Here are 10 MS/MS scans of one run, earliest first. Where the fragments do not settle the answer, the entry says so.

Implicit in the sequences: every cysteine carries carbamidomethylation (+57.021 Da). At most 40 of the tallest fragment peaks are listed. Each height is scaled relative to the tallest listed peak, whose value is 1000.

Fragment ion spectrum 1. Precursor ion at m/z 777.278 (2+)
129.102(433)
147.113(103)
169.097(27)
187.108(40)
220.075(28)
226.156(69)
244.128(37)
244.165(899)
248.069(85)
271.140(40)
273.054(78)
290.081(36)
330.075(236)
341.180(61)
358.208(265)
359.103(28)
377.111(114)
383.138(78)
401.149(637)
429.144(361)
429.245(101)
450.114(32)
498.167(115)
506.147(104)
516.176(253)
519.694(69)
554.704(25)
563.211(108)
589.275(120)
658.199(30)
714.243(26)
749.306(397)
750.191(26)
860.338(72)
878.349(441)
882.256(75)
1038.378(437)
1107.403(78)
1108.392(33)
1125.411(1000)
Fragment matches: no ion series assigned
Possible identities: unassigned
Precursor neutral mass: 1552.541 Da

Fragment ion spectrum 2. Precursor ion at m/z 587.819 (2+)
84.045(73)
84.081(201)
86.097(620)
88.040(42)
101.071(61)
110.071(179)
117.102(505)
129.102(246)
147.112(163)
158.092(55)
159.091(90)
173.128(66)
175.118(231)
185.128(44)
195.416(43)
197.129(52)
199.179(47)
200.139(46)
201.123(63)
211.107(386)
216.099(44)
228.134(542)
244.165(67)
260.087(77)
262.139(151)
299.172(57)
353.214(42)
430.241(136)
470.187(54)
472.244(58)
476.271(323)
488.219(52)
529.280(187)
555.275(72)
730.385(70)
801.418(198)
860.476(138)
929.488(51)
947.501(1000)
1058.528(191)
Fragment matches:
147.112: y1
262.139: y2
476.271: y4
860.476: y8
947.501: y9
228.134: b2
129.102: y1-H2O
929.488: y9-H2O
1058.528: y10-NH3
529.280: y10-H2O^2
211.107: b2-NH3
470.187: b5-NH3
200.139: a2
216.099: int(QS)
260.087: int(SGD)
84.045: immonium Q-NH3
84.081: immonium K-NH3
86.097: immonium L/I
88.040: immonium D
101.071: immonium Q
Possible identities: {"VQSGDVITIDK": "95%"}
PTMs: none | Formula: C50H87N13O19 | Cleavages seen: 5 of 10 | From protein: RuvB-like helicase (NEZAVI_LOCUS8938, A0A9P0MNV1) | Position in protein: 186-196 | Species: Nezara viridula | Precursor neutral mass: 1173.623 Da

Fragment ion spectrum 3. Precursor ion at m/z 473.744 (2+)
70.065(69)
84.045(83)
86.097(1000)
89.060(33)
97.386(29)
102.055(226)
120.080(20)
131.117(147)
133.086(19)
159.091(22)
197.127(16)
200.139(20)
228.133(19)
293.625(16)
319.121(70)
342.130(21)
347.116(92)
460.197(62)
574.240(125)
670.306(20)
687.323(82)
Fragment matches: no ion series assigned
Possible identities: not identified
Precursor neutral mass: 945.473 Da

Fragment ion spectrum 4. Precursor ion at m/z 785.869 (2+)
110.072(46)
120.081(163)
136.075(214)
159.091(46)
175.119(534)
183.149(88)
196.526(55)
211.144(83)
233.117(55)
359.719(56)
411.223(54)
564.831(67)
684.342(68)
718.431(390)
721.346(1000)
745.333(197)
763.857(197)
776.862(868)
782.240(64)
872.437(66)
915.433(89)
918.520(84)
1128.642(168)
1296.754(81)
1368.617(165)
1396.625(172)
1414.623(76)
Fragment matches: no ion series assigned
Possible identities: unassigned
Precursor neutral mass: 1569.723 Da

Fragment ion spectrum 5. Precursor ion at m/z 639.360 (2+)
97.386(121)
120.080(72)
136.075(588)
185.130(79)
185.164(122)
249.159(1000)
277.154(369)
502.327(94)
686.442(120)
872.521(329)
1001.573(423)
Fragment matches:
502.327: y4
686.442: y6
872.521: y7
1001.573: y8
277.154: b2
249.159: a2
185.130: int(AL)
136.075: immonium Y
Possible identities: {"LYEWALELIK": "90%"}
PTMs: none | Formula: C63H96N12O16 | Cleavages seen: 4 of 9 | From protein: glutamine--tRNA ligase (NEZAVI_LOCUS9727, A0A9P0HEG5) | Position in protein: 339-348 | Species: Nezara viridula | Precursor neutral mass: 1276.705 Da

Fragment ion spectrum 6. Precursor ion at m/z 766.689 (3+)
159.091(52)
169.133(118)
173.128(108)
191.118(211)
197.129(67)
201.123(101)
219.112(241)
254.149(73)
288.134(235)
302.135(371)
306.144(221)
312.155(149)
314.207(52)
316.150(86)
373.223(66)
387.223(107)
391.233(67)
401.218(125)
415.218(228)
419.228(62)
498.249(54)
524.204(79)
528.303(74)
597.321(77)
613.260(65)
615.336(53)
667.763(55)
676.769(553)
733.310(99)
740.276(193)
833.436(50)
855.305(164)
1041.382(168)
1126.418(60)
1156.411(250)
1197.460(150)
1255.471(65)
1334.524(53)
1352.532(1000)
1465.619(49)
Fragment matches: no ion series assigned
Possible identities: no reliable match
Precursor neutral mass: 2297.045 Da

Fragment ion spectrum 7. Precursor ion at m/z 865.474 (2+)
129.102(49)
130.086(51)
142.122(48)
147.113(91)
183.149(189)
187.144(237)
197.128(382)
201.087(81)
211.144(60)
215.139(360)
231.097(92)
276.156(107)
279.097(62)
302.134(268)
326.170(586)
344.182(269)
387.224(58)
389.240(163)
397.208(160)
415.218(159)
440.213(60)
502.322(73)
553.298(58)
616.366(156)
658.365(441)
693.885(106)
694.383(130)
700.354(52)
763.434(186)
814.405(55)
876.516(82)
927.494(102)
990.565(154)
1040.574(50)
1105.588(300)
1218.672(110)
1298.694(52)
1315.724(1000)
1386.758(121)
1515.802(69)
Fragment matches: no ion series assigned
Possible identities: unidentified
Precursor neutral mass: 1728.933 Da

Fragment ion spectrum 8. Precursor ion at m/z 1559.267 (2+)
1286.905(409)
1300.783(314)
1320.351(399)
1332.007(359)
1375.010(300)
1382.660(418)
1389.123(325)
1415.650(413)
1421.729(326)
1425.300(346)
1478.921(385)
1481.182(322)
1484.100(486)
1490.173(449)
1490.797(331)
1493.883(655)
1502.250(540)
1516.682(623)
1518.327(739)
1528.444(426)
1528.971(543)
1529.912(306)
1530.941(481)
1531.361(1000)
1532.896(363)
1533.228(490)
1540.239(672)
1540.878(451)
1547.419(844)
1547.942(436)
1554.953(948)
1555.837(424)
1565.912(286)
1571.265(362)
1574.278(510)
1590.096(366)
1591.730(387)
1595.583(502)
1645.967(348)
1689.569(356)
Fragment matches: no ion series assigned
Possible identities: unassigned
Precursor neutral mass: 3116.519 Da

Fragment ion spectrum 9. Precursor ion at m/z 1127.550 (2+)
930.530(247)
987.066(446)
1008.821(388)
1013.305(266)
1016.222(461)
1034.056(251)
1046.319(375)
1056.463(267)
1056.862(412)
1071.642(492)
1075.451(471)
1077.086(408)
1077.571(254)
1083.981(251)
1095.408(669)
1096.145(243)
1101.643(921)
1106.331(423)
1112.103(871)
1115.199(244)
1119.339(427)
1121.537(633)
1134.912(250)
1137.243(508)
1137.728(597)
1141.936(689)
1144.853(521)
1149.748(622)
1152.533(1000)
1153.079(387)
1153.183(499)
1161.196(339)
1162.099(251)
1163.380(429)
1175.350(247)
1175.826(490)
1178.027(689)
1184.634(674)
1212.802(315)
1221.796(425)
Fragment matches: no ion series assigned
Possible identities: no confident match
Precursor neutral mass: 2253.085 Da

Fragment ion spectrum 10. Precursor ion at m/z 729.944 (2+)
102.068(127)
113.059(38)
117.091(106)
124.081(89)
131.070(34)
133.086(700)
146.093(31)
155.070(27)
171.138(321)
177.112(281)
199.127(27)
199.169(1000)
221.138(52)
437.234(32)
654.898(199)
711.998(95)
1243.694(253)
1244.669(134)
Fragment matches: no ion series assigned
Possible identities: unassigned
Precursor neutral mass: 1457.873 Da

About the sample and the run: The biological material was derived from Nezara viridula. Conditions of this sample: material: salivary glands; sex and stage: mature female; extract: soluble protein extract, trypsin digest. Proteins were cut into peptides with trypsin. The experiment used Q Exactive Plus as its mass spectrometer.